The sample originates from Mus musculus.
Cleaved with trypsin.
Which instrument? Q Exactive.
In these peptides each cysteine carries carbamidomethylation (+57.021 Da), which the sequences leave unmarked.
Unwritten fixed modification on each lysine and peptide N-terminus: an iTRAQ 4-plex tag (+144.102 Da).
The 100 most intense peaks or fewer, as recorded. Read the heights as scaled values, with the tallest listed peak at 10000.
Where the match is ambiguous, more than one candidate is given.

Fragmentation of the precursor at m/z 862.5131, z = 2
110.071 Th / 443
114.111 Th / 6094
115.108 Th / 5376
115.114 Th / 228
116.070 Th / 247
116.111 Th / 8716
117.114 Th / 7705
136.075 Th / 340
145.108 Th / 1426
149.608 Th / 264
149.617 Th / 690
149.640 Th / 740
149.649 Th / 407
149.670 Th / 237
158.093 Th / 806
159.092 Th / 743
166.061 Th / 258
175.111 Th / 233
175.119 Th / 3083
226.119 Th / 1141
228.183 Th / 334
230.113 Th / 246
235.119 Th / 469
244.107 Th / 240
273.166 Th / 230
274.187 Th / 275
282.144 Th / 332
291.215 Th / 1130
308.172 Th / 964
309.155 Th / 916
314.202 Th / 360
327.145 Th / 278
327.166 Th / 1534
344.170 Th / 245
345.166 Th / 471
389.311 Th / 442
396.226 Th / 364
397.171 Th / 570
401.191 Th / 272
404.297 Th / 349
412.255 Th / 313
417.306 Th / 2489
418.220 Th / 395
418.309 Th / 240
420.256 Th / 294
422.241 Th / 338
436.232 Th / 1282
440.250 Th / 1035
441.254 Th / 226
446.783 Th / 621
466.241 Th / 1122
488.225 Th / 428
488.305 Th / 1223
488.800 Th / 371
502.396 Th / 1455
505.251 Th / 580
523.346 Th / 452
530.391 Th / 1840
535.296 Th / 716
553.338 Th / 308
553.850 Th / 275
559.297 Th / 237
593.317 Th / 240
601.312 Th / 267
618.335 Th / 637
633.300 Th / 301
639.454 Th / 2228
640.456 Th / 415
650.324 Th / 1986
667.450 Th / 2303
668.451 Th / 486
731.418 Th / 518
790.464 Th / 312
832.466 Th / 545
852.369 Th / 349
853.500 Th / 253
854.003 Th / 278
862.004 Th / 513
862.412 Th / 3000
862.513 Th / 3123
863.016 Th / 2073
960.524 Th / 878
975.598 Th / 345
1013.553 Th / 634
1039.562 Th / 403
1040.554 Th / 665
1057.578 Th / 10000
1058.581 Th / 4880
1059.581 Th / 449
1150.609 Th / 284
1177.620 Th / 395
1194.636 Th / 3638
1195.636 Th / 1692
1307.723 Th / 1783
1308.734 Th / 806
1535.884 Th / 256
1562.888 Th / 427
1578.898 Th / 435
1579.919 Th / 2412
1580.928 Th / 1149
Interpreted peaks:
175.12: y1 +R
418.22: y3 +GW
505.25: y4 +S
618.34: y5 +I
731.42: y6 +I
832.47: y7 +T
960.52: y8 +Q
1057.58: y9 +P
1194.64: y10 +H
1307.72: y11 +I
417.31: b1 +K
530.39: b2 +I
667.45: b3 +H
553.85: b7^2+
158.09: y1-NH3
344.17: y2-NH3
401.19: y3-NH3
488.23: y4-NH3
601.31: y5-NH3
1039.56: y9-H2O
1040.55: y9-NH3
1177.62: y10-NH3
975.60: b6-H2O
488.31: b6-H2O^2+
389.31: a1
502.40: a2
639.45: a3
853.50: precursor-H2O^2+
862.51: precursor^2+
226.12: internal PQ
230.11: internal QT
235.12: internal HP
244.11: internal GW
309.16: internal PQT-H2O
327.17: internal PQT
440.25: internal PQTI
553.34: internal PQTII
110.07: immonium H
159.09: immonium W
145.11: intact tag
114.11: reporter ion
115.11: reporter ion
115.11: reporter ion
116.11: reporter ion
117.11: reporter ion
418.31: b1 iso1
441.25: internal PQTI iso1
640.46: a3 iso1
668.45: b3 iso1
854.00: precursor-H2O^2+ iso1
863.02: precursor^2+ iso1
1058.58: y9 iso1
1059.58: y9 iso2
1195.64: y10 iso1
1308.73: y11 iso1
Best hit: KIHPQTIISGWR (prob. 99%)
Molecular formula: C74[13C]6H130N22[15N]2O18; Error: -1.2 ppm; Explained intensity: 77%; Bonds covered: 10 of 11; Source protein: T-complex protein 1 subunit beta (Cct2, P80314); Neutral mass: 1723.012 Da; Stretches of unproven order: G10-W11